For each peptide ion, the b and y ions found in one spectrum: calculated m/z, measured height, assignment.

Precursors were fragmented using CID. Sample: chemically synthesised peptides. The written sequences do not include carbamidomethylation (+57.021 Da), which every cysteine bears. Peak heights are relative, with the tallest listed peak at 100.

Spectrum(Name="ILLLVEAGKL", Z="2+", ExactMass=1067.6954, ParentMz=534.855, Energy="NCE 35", mz=[227.175,260.197,317.218,340.259,365.229,388.255,421.771,453.344,469.308,478.313,517.298,552.412,616.366,681.455,729.451,752.492,809.513,842.535,937.608,955.619], height=[35,6,11,26,1,13,21,29,37,15,55,49,46,24,39,17,20,100,68,7], assignment=["b2","y2","y3","b3","y7++","y4","y8++","b4","b9++","y9++","y5","b5","y6","b6","y7","b7","b8","y8","b9","y9"])

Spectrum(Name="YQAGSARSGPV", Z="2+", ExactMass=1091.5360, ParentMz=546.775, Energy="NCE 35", mz=[215.139,258.150,292.129,359.193,363.166,420.188,465.244,488.236,507.220,515.294,578.257,586.331,673.363,730.384,734.358,801.421,821.390,878.411], height=[4,2,42,3,15,1,5,5,3,7,1,8,5,30,6,100,2,5], assignment=["y2","y5++","b2","y4","b3","b4","y10++","b10++","b5","y5","b6","y6","y7","y8","b7","y9","b8","b9"])

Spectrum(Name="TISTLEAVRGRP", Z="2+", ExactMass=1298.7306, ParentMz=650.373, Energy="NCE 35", mz=[215.139,272.172,302.171,328.204,329.193,392.725,403.219,449.267,485.294,486.280,499.791,514.790,516.303,543.307,584.363,592.841,599.849,655.400,716.383,784.442,815.451,897.526,971.552,998.574,1028.573,1085.606,1184.675], height=[12,4,3,38,22,3,3,4,16,8,13,3,5,21,28,100,10,2,2,7,2,2,27,2,7,6,5], assignment=["b2","y2","b3","y6++","y3","y7++","b4","y8++","y4","b9++","y9++","b10++","b5","y10++","y5","b11++","y11++","y6","b7","y7","b8","y8","b9","y9","b10","y10","b11"])

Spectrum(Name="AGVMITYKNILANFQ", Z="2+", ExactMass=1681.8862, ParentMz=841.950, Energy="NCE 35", mz=[294.145,359.175,408.188,472.259,474.269,479.225,489.758,546.299,555.801,573.307,592.309,602.842,606.325,638.360,662.867,695.382,705.393,728.387,736.370,768.916,777.921,806.432,819.436,864.465,947.531,978.508,1091.592,1110.594,1204.676,1211.642,1275.713,1324.726,1389.756,1536.824], height=[26,4,16,6,2,22,2,2,2,5,30,6,3,6,3,29,11,6,15,95,5,11,37,7,13,7,68,11,100,23,60,3,40,11], assignment=["y2","b4","y3","b5","y8++","y4","b9++","b10++","y9++","b6","y5","b11++","y10++","b12++","y11++","b13++","y6","y12++","b7","b14++","y13++","y14++","y7","b8","y8","b9","b10","y9","b11","y10","b12","y11","b13","b14"])

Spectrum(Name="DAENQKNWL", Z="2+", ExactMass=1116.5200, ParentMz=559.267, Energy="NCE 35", mz=[187.071,316.114,318.181,400.680,401.714,430.157,432.224,466.235,493.720,501.754,686.310,688.378,800.353,802.421,931.463,986.433], height=[4,6,9,3,3,4,3,9,100,2,5,5,20,13,2,15], assignment=["b2","b3","y2","b7++","y6++","b4","y3","y7++","b8++","y8++","b6","y5","b7","y6","y7","b8"])

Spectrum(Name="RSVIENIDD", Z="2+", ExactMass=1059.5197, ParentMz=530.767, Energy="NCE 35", mz=[228.650,244.140,249.072,343.209,350.193,362.156,406.735,456.293,464.248,476.199,585.336,605.241,699.378,718.325,812.462,817.394,927.489], height=[6,1,47,10,2,6,25,27,86,12,18,11,22,5,100,2,17], assignment=["b4++","b2","y2","b3","b6++","y3","b7++","b4","b8++","y4","b5","y5","b6","y6","b7","y7","b8"])

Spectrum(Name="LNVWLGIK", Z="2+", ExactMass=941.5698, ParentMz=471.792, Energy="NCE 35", mz=[147.113,228.134,260.197,317.218,327.203,358.229,415.250,430.302,513.282,616.382,626.366,683.388,715.450,796.472,829.493], height=[4,55,3,17,19,4,4,18,3,66,5,2,100,6,15], assignment=["y1","b2","y2","y3","b3","y6++","y7++","y4","b4","y5","b5","b6","y6","b7","y7"])

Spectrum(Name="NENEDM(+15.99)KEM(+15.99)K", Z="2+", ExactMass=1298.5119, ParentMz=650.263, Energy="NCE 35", mz=[244.093,294.148,423.191,487.178,528.720,551.286,577.210,593.242,602.205,698.321,749.241,813.348,877.336,942.391,1006.378,1056.434,1153.414], height=[25,33,8,17,100,17,17,25,50,50,17,33,8,25,42,42,17], assignment=["b2","y2","y3","b4","y8++","y4","b9++","y9++","b5","y5","b6","y6","b7","y7","b8","y8","b9"])

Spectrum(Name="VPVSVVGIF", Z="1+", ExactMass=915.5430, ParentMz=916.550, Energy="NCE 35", mz=[296.197,383.229,482.297,534.329,581.366,621.361,638.387,751.471,817.482], height=[2,10,32,1,32,3,24,100,2], assignment=["b3","b4","b5","y5","b6","y6","b7","b8","y8"])

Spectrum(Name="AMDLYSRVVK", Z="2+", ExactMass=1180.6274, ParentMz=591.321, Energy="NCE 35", mz=[203.085,246.181,318.112,345.250,376.227,419.200,431.196,432.769,468.734,490.282,501.351,518.268,555.802,681.291,751.446,837.392,864.530,936.461,979.557,1035.529], height=[11,12,52,7,2,15,12,52,15,70,13,4,31,3,90,21,28,60,49,100], assignment=["b2","y2","b3","y3","y6++","b7++","b4","y7++","b8++","y8++","y4","b9++","y9++","b6","y6","b7","y7","b8","y8","b9"])

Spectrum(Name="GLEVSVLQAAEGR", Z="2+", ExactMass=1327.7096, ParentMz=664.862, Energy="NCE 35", mz=[232.140,300.155,361.183,399.224,432.220,486.256,503.257,515.288,579.809,585.324,631.316,636.351,698.408,744.400,826.467,843.468,897.504,930.500,968.541,1029.569,1097.584,1154.605,1158.611], height=[32,11,65,15,47,11,57,3,13,33,65,13,28,100,29,27,40,60,63,17,55,5,2], assignment=["y2","b3","y3","b4","y4","b5","y5","y10++","y11++","b6","y6","y12++","b7","y7","b8","y8","b9","y9","b10","y10","b11","b12","y11"])

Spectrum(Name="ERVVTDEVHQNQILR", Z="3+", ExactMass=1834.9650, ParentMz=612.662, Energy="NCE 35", mz=[175.119,201.147,286.151,288.203,350.685,385.219,386.227,401.287,415.206,454.757,464.740,484.288,504.291,529.346,533.270,568.812,585.336,597.299,626.326,643.389,654.321,676.849,700.362,718.350,726.384,771.447,774.892,775.918,829.405,831.434,853.968,908.506,928.473,1007.574,1065.532], height=[2,2,2,6,2,3,3,10,2,95,2,4,100,14,33,31,6,43,4,54,11,11,62,21,11,92,26,17,83,24,2,29,63,2,8], assignment=["y1","y3++","b2","y2","b6++","b3","y6++","y3","b7++","y7++","b8++","b4","y8++","y4","b9++","y9++","b5","b10++","y10++","y5","b11++","y11++","b6","b12++","y12++","y6","b13++","y13++","b7","b14++","y14++","y7","b8","y8","b9"])